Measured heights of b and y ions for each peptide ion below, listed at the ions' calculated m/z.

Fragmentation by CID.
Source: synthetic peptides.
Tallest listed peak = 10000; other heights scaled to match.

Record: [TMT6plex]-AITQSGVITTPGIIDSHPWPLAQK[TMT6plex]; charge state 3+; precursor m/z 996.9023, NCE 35
1068.640; 10000 [y7] | 785.508; 4893 [y5] | 961.033; 4680 [b17++] |
886.520; 3618 [b7] | 894.504; 2979 [y14++] | 1407.758; 2766 [y10] |
1201.699; 2340 [b10] | 945.028; 2128 [y15++] | 1307.216; 1702 [b23++] |
787.451; 1489 [b6] | 1100.651; 1489 [b9] | 1102.599; 1489 [b19++] |
376.276; 1064 [y1] | 575.371; 1064 [y3] | 730.430; 1064 [b5] |
845.978; 1064 [y13++] | 971.588; 1064 [y6] | 999.604; 1064 [b8] |
1130.139; 1064 [y19++] | 1288.208; 1064 [y22++] | 1696.968; 1064 [b15] |
646.869; 851 [y9++] | 760.925; 851 [y11++] | 1173.655; 851 [y20++] |
414.291; 638 [b2] | 504.334; 638 [y2] | 643.398; 638 [b4] |
817.467; 638 [y12++] | 1052.094; 638 [y17++] | 1237.684; 638 [y21++] |
1243.186; 638 [b22++] | 1292.731; 638 [y9] | 1298.752; 638 [b11] |
1468.857; 638 [b13] | 1520.842; 638 [y11] | 1784.000; 638 [b16] |
1788.001; 638 [y14] | 393.258; 425 [y5++] | 515.339; 425 [b3] |
534.824; 425 [y7++] | 688.456; 425 [y4] | 1101.628; 425 [y18++] |
1205.699; 425 [y8] | 1207.668; 425 [b21++] | 301.207; 213 [b1] |
486.297; 213 [y6++] | 1009.560; 213 [b18++] | 1151.126; 213 [b20++] |
1581.941; 213 [b14] | 1690.948; 213 [y13] | 1889.048; 213 [y15] |
1921.059; 213 [b17]

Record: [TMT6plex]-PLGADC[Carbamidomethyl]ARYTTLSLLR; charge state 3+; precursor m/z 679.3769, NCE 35
931.506; 10000 [b15++] | 874.964; 9248 [b14++] | 818.422; 8877 [b13++] |
683.393; 6499 [b5] | 774.906; 4500 [b12++] | 803.499; 4250 [y7] |
966.562; 3750 [y8] | 667.840; 3625 [b10++] | 798.912; 3501 [y14++] |
535.784; 3000 [b8++] | 702.451; 2375 [y6] | 568.366; 2250 [b4] |
597.354; 2125 [y10++] | 855.454; 2125 [y15++] | 440.307; 2000 [b2] |
488.319; 1875 [y4] | 497.328; 1750 [b3] | 770.401; 1625 [y13++] |
288.203; 1375 [y2] | 601.403; 1250 [y5] | 718.364; 1125 [b11++] |
561.835; 875 [y9++] | 843.423; 875 [b6] | 914.460; 875 [b7] |
301.205; 750 [y5++] | 617.316; 625 [b9++] | 734.882; 625 [y12++] |
401.287; 375 [y3] | 402.253; 250 [y7++] | 483.785; 250 [y8++] |
1334.672; 250 [b10] | 1548.804; 250 [b12] | 1070.561; 125 [b8]

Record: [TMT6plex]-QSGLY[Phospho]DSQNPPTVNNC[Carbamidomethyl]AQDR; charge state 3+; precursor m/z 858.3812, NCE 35
636.294; 10000 [y11++] | 1302.557; 2900 [b9] | 877.358; 1500 [y7] |
693.315; 1300 [y12++] | 800.860; 700 [y14++] | 615.366; 600 [b4] |
1271.580; 600 [y11] | 976.427; 500 [y8] | 1188.514; 500 [b8] |
763.315; 400 [y6] | 1174.527; 400 [y10] | 418.204; 300 [y3] |
488.717; 300 [y8++] | 649.272; 300 [y5] | 973.423; 300 [b6] |
979.889; 300 [y16++] | 1060.455; 300 [b7] | 489.242; 200 [y4] |
587.767; 200 [y10++] | 757.344; 200 [y13++] | 1385.623; 200 [y12]